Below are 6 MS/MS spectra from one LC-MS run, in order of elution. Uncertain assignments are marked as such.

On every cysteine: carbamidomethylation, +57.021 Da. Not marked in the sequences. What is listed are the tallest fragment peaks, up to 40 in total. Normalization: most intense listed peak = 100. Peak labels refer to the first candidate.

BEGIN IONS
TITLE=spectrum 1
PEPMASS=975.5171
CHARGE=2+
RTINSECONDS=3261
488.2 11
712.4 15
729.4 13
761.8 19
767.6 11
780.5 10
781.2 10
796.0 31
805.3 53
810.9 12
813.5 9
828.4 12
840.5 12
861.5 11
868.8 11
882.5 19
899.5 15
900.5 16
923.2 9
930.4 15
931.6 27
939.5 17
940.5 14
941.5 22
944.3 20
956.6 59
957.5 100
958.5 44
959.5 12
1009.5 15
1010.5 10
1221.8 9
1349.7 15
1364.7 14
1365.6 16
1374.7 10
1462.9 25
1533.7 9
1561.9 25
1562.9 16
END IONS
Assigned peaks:
- 1561.9: b15
- 941.5: b9
- 1562.9: b15 13C
- 1009.5: y9
- 1349.7: b13
- 712.4: b7-NH3
- 729.4: b7
- 488.2: y4
- 1221.8: y11
Proposed peptides:
1. VTSSVVRPDSASYIVNQK - 0.90
Precursor error: -1.1 ppm
Explained intensity: 18%
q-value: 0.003
Source protein: Flp pilus assembly protein CpaB (MXAN_4652, Q1D3F5)
Peptide ends: one end was not made by the enzyme
Stretches of unproven order: V1-R7, P8-D9, S10-Y13, N16-K18

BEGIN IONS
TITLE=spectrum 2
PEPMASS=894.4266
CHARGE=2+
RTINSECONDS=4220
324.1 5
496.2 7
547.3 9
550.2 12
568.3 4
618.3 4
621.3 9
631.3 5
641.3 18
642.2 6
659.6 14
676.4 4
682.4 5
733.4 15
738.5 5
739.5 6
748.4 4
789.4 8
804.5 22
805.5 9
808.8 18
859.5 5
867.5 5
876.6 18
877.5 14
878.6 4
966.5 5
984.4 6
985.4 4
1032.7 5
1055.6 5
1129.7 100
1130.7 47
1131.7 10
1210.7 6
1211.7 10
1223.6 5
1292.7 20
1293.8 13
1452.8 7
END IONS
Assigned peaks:
- 1129.7: y11
- 1130.7: y11 13C
- 804.5: y8
- 1292.7: y12
- 808.8: y14++
- 641.3: b5-H2O
- 733.4: y7
- 1293.8: y12 13C
- 547.3: y5
- 805.5: y8 13C
- 496.2: b4
- 1452.8: y13
- 984.4: b8
- 1055.6: b9
- 631.3: a5
- 1223.6: b11-H2O
- 1032.7: y10
- 867.5: b7-H2O
- 966.5: b8-H2O
- 985.4: b8 13C
Proposed peptides:
1. ATYCYPEVASVGLTEK - 0.99
Precursor error: -3.4 ppm
Explained intensity: 68%
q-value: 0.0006
Source protein: Dihydrolipoyl dehydrogenase (lpdA, Q1D4M9)
Peptide ends: one end was not made by the enzyme
Stretches of unproven order: A1-T2, E7-V8, S10-V11, G12-K16

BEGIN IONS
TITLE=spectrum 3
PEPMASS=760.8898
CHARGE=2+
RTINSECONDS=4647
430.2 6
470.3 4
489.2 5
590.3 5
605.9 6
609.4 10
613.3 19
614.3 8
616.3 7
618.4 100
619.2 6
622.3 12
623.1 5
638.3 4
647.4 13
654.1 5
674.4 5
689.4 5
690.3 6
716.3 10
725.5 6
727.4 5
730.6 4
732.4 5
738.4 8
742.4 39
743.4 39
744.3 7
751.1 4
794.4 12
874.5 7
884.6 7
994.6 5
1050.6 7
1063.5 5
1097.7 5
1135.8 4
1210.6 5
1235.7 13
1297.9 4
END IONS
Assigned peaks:
- 618.4: y12++
- 647.4: y6
- 1235.7: y12
- 794.4: y7
- 609.4: y12-H2O++
- 614.3: b7
- 874.5: b9
- 727.4: b8
- 489.2: y4
- 590.3: y5
- 994.6: y9
Proposed peptides:
1. DGLPGSSLFGTSQVR - 0.99
Precursor error: +1.3 ppm
Explained intensity: 42%
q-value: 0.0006
Source protein: TonB-dependent receptor (MXAN_4746, Q1D365)
Peptide ends: one end was not made by the enzyme
Stretches of unproven order: D1-L3, P4-S6, S12-R15

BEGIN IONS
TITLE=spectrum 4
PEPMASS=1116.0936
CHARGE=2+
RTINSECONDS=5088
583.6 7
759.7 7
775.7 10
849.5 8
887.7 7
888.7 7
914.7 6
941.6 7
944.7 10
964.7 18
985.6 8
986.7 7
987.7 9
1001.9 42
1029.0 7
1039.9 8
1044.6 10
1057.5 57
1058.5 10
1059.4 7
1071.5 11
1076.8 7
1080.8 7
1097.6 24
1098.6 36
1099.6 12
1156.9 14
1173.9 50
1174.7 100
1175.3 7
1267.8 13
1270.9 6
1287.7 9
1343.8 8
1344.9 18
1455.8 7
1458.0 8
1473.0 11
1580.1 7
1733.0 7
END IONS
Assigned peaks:
- 1174.7: y12
- 1057.5: b10
- 964.7: y10
- 1344.9: y14
- 1267.8: b12
- 1473.0: y15
- 1058.5: b10 13C
- 944.7: b9
- 1287.7: y13
- 1039.9: b10-H2O
- 849.5: y9
- 1080.8: y21++
- 1455.8: y15-NH3
- 887.7: b8
- 759.7: b7
- 1270.9: y13-NH3
Proposed peptides:
1. ALAEQFVQGLPLN[+0.9840]STSATGAVR - 0.85
Precursor error: +6.0 ppm
Explained intensity: 48%
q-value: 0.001
Source protein: ATP synthase subunit b (atpF, Q1DF98)
Stretches of unproven order: L2-V7, P11-L12, S14-R22

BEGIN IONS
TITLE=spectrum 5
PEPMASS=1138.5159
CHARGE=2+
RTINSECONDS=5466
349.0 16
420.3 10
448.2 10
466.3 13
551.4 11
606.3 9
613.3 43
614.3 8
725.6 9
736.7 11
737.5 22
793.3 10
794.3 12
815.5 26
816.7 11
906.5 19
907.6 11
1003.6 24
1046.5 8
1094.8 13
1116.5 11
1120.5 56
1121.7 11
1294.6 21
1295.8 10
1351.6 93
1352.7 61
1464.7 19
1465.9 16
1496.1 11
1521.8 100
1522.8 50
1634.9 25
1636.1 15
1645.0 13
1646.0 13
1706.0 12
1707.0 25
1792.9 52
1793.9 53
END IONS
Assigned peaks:
- 1521.8: y14
- 1351.6: y12
- 1352.7: y12 13C
- 1793.9: y17 13C
- 1792.9: y17
- 1522.8: y14 13C
- 613.3: y5
- 815.5: y7
- 1634.9: y15
- 1003.6: y9
- 737.5: b8-NH3
- 1294.6: y11
- 906.5: b10-H2O
- 1464.7: y13
- 1636.1: y15 13C
- 1646.0: b17-H2O 13C
- 1645.0: b17-H2O
- 466.3: y4 or b5-NH3
- 1706.0: y16
- 816.7: y7 13C
- 614.3: y5 13C
Proposed peptides:
1. QGPTVSALGLGCMGMSDFYAGR at M+1 - 0.40

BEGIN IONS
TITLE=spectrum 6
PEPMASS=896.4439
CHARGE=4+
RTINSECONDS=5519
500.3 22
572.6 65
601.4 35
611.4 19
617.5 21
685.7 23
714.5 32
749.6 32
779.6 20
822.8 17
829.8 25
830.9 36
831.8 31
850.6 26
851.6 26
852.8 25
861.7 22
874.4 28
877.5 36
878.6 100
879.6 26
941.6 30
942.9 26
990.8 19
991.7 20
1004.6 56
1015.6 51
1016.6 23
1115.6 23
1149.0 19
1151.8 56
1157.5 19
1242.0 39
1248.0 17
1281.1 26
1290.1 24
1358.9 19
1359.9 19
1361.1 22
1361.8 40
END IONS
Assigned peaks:
- 1151.8: y31+++
- 1004.6: b10
- 601.4: y5
- 714.5: y6
- 874.4: b9-NH3
- 1290.1: y22++
- 500.3: y4
- 1361.1: b25++
- 861.7: y7
- 990.8: y8
Proposed peptides:
1. EVYDGAAGQLPEGSTYEQMKPQIVEFLTQQPK at M+1 - 0.45
2. EVYDGAAGQLPEGSTYEQ[+0.9840]MKPQIVEFLTQQPK - 0.05
3. EVYDGAAGQLPEGSTYEQMKPQ[+0.9840]IVEFLTQQPK - 0.05

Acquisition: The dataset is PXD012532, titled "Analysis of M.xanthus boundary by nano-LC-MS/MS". This sample is of Myxococcus xanthus DK 1622 origin. Sample conditions: strain: DK1622; material: colony cells from interaction zone; medium: CTT agar (1.5%); pairing: wild type with wild type (non-boundary); genotype: wild type. The protein sample was treated with trypsin for digestion. MS2 spectra: CID, acquired on LTQ Orbitrap Velos. The fragment scans are low resolution (about ±0.5 m/z).